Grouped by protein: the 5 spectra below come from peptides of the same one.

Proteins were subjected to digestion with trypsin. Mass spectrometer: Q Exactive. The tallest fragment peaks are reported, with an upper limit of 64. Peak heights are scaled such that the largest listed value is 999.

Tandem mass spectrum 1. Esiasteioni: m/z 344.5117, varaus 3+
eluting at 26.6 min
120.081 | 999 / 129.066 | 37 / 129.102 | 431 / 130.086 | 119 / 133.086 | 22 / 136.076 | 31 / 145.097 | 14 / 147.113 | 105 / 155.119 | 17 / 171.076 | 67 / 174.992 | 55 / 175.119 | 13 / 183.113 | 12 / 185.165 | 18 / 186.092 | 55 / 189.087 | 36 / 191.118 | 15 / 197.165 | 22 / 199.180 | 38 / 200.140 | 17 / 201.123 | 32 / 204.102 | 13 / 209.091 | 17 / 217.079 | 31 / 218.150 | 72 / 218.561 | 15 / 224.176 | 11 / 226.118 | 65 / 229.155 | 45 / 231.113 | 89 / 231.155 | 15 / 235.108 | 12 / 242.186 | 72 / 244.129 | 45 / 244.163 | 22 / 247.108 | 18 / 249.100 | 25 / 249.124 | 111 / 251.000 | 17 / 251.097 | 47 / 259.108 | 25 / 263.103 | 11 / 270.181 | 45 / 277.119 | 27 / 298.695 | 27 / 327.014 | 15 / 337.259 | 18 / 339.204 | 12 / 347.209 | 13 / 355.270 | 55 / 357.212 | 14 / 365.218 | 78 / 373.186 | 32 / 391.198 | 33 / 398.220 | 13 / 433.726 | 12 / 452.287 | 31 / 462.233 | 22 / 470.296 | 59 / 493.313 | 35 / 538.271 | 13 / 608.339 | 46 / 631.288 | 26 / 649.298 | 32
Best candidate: FEFDKFAK
Estimated confidence: very strong
Peak labels:
120.081 | 999 imm. F / 129.066 | 37 unknown / 129.102 | 431 y1-H2O / 130.086 | 119 y1-NH3 / 133.086 | 22 unknown / 136.076 | 31 unknown / 145.097 | 14 unknown / 147.113 | 105 y1 / 155.119 | 17 unknown / 171.076 | 67 unknown / 174.992 | 55 unknown / 175.119 | 13 unknown / 183.113 | 12 y3²⁺ / 185.165 | 18 unknown / 186.092 | 55 unknown / 189.087 | 36 unknown / 191.118 | 15 unknown / 197.165 | 22 unknown / 199.180 | 38 unknown / 200.140 | 17 y2-H2O / 201.123 | 32 y2-NH3 / 204.102 | 13 unknown / 209.091 | 17 unknown / 217.079 | 31 unknown / 218.150 | 72 y2 / 218.561 | 15 unknown / 224.176 | 11 unknown / 226.118 | 65 unknown / 229.155 | 45 unknown / 231.113 | 89 unknown / 231.155 | 15 unknown / 235.108 | 12 int(FD-CO) / 242.186 | 72 unknown / 244.129 | 45 int(DK) / 244.163 | 22 unknown / 247.108 | 18 unknown / 249.100 | 25 unknown / 249.124 | 111 a2 / 251.000 | 17 unknown / 251.097 | 47 unknown / 259.108 | 25 b2-H2O / 263.103 | 11 int(FD) / 270.181 | 45 unknown / 277.119 | 27 b2 / 298.695 | 27 unknown / 327.014 | 15 unknown / 337.259 | 18 unknown / 339.204 | 12 unknown / 347.209 | 13 y3-H2O / 355.270 | 55 unknown / 357.212 | 14 unknown / 365.218 | 78 y3 / 373.186 | 32 unknown / 391.198 | 33 int(FDK) / 398.220 | 13 unknown / 433.726 | 12 y7-H2O²⁺ / 452.287 | 31 unknown / 462.233 | 22 int(DKFA) / 470.296 | 59 unknown / 493.313 | 35 y4 / 538.271 | 13 unknown / 608.339 | 46 y5 / 631.288 | 26 unknown / 649.298 | 32 b5-H2O

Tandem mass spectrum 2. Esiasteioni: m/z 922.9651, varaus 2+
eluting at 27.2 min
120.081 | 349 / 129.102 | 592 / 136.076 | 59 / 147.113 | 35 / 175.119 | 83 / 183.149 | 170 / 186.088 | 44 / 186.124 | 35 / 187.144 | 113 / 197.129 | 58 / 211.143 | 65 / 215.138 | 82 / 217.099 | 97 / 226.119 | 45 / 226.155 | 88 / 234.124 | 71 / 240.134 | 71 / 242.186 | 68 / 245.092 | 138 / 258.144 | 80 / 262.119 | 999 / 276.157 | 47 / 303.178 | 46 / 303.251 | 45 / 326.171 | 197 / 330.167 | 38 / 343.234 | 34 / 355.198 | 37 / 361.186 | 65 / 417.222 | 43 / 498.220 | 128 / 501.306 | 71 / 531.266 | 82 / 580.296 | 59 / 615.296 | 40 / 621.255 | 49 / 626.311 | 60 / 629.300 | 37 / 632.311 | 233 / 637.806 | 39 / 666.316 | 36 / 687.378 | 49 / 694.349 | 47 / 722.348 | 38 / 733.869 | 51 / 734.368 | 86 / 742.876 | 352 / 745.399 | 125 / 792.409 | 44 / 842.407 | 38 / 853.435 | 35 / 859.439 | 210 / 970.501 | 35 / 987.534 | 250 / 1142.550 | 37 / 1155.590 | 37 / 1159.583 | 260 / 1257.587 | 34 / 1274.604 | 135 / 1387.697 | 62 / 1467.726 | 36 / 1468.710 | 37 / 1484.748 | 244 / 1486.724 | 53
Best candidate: FNVPLDGDKNITNNQR
Estimated confidence: very strong
Peak labels:
120.081 | 349 imm. F / 129.102 | 592 unknown / 136.076 | 59 unknown / 147.113 | 35 unknown / 175.119 | 83 y1 / 183.149 | 170 int(PL-CO) / 186.088 | 44 unknown / 186.124 | 35 unknown / 187.144 | 113 int(IT-CO) / 197.129 | 58 int(VP) / 211.143 | 65 int(PL) / 215.138 | 82 int(IT) / 217.099 | 97 unknown / 226.119 | 45 unknown / 226.155 | 88 unknown / 234.124 | 71 a2 / 240.134 | 71 unknown / 242.186 | 68 unknown / 245.092 | 138 b2-NH3 / 258.144 | 80 unknown / 262.119 | 999 b2 / 276.157 | 47 unknown / 303.178 | 46 y2 / 303.251 | 45 unknown / 326.171 | 197 int(PLD) / 330.167 | 38 unknown / 343.234 | 34 unknown / 355.198 | 37 unknown / 361.186 | 65 b3 / 417.222 | 43 y3 / 498.220 | 128 int(PLDGD) / 501.306 | 71 unknown / 531.266 | 82 y4 / 580.296 | 59 y10²⁺ / 615.296 | 40 unknown / 621.255 | 49 unknown / 626.311 | 60 int(PLDGDK) / 629.300 | 37 y11-NH3²⁺ / 632.311 | 233 y5 / 637.806 | 39 y11²⁺ / 666.316 | 36 unknown / 687.378 | 49 unknown / 694.349 | 47 y12²⁺ / 722.348 | 38 unknown / 733.869 | 51 y13-H2O²⁺ / 734.368 | 86 y13-NH3²⁺ / 742.876 | 352 y13²⁺ / 745.399 | 125 y6 / 792.409 | 44 y14²⁺ / 842.407 | 38 y7-NH3 / 853.435 | 35 unknown / 859.439 | 210 y7 / 970.501 | 35 y8-NH3 / 987.534 | 250 y8 / 1142.550 | 37 y10-NH3 / 1155.590 | 37 unknown / 1159.583 | 260 y10 / 1257.587 | 34 y11-NH3 / 1274.604 | 135 y11 / 1387.697 | 62 y12 / 1467.726 | 36 y13-NH3 / 1468.710 | 37 unknown / 1484.748 | 244 y13 / 1486.724 | 53 unknown

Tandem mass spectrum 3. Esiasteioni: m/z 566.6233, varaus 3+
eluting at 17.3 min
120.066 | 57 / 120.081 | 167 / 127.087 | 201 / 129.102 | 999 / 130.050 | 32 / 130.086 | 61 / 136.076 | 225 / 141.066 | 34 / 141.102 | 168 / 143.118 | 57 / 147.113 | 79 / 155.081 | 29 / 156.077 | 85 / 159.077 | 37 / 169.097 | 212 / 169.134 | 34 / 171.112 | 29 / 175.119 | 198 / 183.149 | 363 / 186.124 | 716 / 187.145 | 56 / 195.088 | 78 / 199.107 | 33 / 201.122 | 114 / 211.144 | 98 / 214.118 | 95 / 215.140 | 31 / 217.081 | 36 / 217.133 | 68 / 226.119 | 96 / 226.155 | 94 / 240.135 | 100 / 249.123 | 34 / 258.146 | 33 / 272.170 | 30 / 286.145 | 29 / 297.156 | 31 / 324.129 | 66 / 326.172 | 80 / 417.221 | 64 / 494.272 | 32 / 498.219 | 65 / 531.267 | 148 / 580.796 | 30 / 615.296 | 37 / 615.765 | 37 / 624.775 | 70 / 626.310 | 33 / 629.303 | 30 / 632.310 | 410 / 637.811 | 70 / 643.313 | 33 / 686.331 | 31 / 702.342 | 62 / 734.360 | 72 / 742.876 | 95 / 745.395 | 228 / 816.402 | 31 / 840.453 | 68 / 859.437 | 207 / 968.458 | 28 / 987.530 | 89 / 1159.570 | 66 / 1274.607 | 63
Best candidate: NVPLDGDKNITNNQR
Estimated confidence: very strong
Peak labels:
120.066 | 57 unknown / 120.081 | 167 unknown / 127.087 | 201 unknown / 129.102 | 999 unknown / 130.050 | 32 unknown / 130.086 | 61 unknown / 136.076 | 225 unknown / 141.066 | 34 unknown / 141.102 | 168 unknown / 143.118 | 57 unknown / 147.113 | 79 unknown / 155.081 | 29 unknown / 156.077 | 85 unknown / 159.077 | 37 unknown / 169.097 | 212 unknown / 169.134 | 34 unknown / 171.112 | 29 unknown / 175.119 | 198 y1 / 183.149 | 363 unknown / 186.124 | 716 a2 / 187.145 | 56 unknown / 195.088 | 78 unknown / 199.107 | 33 unknown / 201.122 | 114 unknown / 211.144 | 98 unknown / 214.118 | 95 b2 / 215.140 | 31 unknown / 217.081 | 36 unknown / 217.133 | 68 unknown / 226.119 | 96 unknown / 226.155 | 94 unknown / 240.135 | 100 unknown / 249.123 | 34 unknown / 258.146 | 33 unknown / 272.170 | 30 unknown / 286.145 | 29 unknown / 297.156 | 31 unknown / 324.129 | 66 unknown / 326.172 | 80 int(PLD) / 417.221 | 64 y3 / 494.272 | 32 y8²⁺ / 498.219 | 65 int(PLDGD) / 531.267 | 148 y4 / 580.796 | 30 unknown / 615.296 | 37 unknown / 615.765 | 37 unknown / 624.775 | 70 unknown / 626.310 | 33 int(PLDGDK) / 629.303 | 30 unknown / 632.310 | 410 y5 / 637.811 | 70 y11²⁺ / 643.313 | 33 unknown / 686.331 | 31 unknown / 702.342 | 62 unknown / 734.360 | 72 y13-NH3²⁺ / 742.876 | 95 y13²⁺ / 745.395 | 228 y6 / 816.402 | 31 unknown / 840.453 | 68 unknown / 859.437 | 207 y7 / 968.458 | 28 unknown / 987.530 | 89 y8 / 1159.570 | 66 unknown / 1274.607 | 63 y11

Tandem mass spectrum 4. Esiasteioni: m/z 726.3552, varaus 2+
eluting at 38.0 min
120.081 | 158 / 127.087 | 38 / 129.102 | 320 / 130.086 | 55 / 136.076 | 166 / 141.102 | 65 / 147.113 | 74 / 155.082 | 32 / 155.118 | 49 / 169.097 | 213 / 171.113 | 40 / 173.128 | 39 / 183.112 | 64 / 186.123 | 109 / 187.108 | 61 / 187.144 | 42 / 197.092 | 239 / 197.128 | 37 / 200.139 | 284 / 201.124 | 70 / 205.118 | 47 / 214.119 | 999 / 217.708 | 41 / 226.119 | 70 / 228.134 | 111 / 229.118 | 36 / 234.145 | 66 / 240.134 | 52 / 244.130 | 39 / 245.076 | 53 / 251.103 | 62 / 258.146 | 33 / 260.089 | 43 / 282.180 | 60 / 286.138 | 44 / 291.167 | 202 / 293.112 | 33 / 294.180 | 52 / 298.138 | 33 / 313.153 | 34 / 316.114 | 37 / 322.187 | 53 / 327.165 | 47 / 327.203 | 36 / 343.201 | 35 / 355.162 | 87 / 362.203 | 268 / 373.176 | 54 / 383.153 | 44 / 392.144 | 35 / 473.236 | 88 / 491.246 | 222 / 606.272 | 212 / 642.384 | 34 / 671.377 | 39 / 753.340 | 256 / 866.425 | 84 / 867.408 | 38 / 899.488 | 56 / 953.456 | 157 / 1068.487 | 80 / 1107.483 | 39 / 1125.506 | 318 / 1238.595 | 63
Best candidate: VNIGDSLFDEAGSK
Estimated confidence: very strong
Peak labels:
120.081 | 158 imm. F / 127.087 | 38 unknown / 129.102 | 320 y1-H2O / 130.086 | 55 y1-NH3 / 136.076 | 166 unknown / 141.102 | 65 unknown / 147.113 | 74 y1 / 155.082 | 32 unknown / 155.118 | 49 unknown / 169.097 | 213 unknown / 171.113 | 40 int(IG) / 173.128 | 39 int(SL-CO) / 183.112 | 64 int(SL-H2O) / 186.123 | 109 a2 / 187.108 | 61 unknown / 187.144 | 42 unknown / 197.092 | 239 b2-NH3 / 197.128 | 37 unknown / 200.139 | 284 int(NI-CO) / 201.124 | 70 int(SL) / 205.118 | 47 unknown / 214.119 | 999 b2 / 217.708 | 41 unknown / 226.119 | 70 unknown / 228.134 | 111 int(NI) / 229.118 | 36 unknown / 234.145 | 66 y2 / 240.134 | 52 unknown / 244.130 | 39 unknown / 245.076 | 53 int(DE) / 251.103 | 62 unknown / 258.146 | 33 unknown / 260.089 | 43 int(GDS) / 282.180 | 60 unknown / 286.138 | 44 int(IGD) / 291.167 | 202 y3 / 293.112 | 33 unknown / 294.180 | 52 unknown / 298.138 | 33 unknown / 313.153 | 34 unknown / 316.114 | 37 int(DEA) / 322.187 | 53 unknown / 327.165 | 47 unknown / 327.203 | 36 b3 / 343.201 | 35 unknown / 355.162 | 87 unknown / 362.203 | 268 y4 / 373.176 | 54 unknown / 383.153 | 44 unknown / 392.144 | 35 int(FDE) / 473.236 | 88 y5-H2O / 491.246 | 222 y5 / 606.272 | 212 y6 / 642.384 | 34 unknown / 671.377 | 39 unknown / 753.340 | 256 y7 / 866.425 | 84 y8 / 867.408 | 38 unknown / 899.488 | 56 unknown / 953.456 | 157 y9 / 1068.487 | 80 y10 / 1107.483 | 39 unknown / 1125.506 | 318 y11 / 1238.595 | 63 y12

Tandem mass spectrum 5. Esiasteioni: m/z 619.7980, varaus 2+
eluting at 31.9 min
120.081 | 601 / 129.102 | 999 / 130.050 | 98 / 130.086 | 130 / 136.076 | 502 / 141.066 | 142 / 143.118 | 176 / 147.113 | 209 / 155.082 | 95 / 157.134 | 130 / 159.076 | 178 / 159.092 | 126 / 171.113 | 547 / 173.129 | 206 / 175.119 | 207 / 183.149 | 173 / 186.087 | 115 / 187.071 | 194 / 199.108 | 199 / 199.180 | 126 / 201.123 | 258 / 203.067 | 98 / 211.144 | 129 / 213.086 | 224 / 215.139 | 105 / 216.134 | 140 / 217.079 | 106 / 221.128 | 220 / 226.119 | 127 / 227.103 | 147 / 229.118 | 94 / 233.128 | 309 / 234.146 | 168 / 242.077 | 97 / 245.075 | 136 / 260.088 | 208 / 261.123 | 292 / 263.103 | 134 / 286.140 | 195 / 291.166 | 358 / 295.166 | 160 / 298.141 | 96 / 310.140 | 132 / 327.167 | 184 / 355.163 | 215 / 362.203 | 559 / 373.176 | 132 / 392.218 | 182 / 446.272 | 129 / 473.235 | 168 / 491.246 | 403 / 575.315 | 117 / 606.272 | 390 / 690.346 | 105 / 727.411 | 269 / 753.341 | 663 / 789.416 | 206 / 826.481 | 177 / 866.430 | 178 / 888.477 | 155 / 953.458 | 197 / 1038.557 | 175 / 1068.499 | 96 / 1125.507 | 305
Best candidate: IGDSLFDEAGSK
Estimated confidence: very strong
Peak labels:
120.081 | 601 imm. F / 129.102 | 999 y1-H2O / 130.050 | 98 unknown / 130.086 | 130 y1-NH3 / 136.076 | 502 unknown / 141.066 | 142 unknown / 143.118 | 176 a2 / 147.113 | 209 y1 / 155.082 | 95 unknown / 157.134 | 130 unknown / 159.076 | 178 unknown / 159.092 | 126 unknown / 171.113 | 547 b2 / 173.129 | 206 int(SL-CO) / 175.119 | 207 unknown / 183.149 | 173 unknown / 186.087 | 115 unknown / 187.071 | 194 unknown / 199.108 | 199 unknown / 199.180 | 126 unknown / 201.123 | 258 int(SL) / 203.067 | 98 int(DS) / 211.144 | 129 unknown / 213.086 | 224 unknown / 215.139 | 105 unknown / 216.134 | 140 y2-H2O / 217.079 | 106 unknown / 221.128 | 220 unknown / 226.119 | 127 unknown / 227.103 | 147 unknown / 229.118 | 94 unknown / 233.128 | 309 unknown / 234.146 | 168 y2 / 242.077 | 97 int(GDS-H2O) / 245.075 | 136 int(DE) / 260.088 | 208 int(GDS) / 261.123 | 292 unknown / 263.103 | 134 int(FD) / 286.140 | 195 b3 / 291.166 | 358 y3 / 295.166 | 160 unknown / 298.141 | 96 unknown / 310.140 | 132 unknown / 327.167 | 184 unknown / 355.163 | 215 b4-H2O / 362.203 | 559 y4 / 373.176 | 132 b4 / 392.218 | 182 unknown / 446.272 | 129 unknown / 473.235 | 168 y5-H2O / 491.246 | 403 y5 / 575.315 | 117 unknown / 606.272 | 390 y6 / 690.346 | 105 unknown / 727.411 | 269 unknown / 753.341 | 663 y7 / 789.416 | 206 unknown / 826.481 | 177 unknown / 866.430 | 178 y8 / 888.477 | 155 unknown / 953.458 | 197 y9 / 1038.557 | 175 unknown / 1068.499 | 96 unknown / 1125.507 | 305 y11

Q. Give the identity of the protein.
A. Phosphoglycerate kinase (AA0117_g309, A0A177DQW9, Alternaria alternata).

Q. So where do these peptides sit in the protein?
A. FNVPLDGDKNITNNQR (25-40), NVPLDGDKNITNNQR (26-40), VNIGDSLFDEAGSK (251-264), IGDSLFDEAGSK (253-264), FEFDKFAK (343-350).

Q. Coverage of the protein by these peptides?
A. That is 38 of 417 residues, so 9%.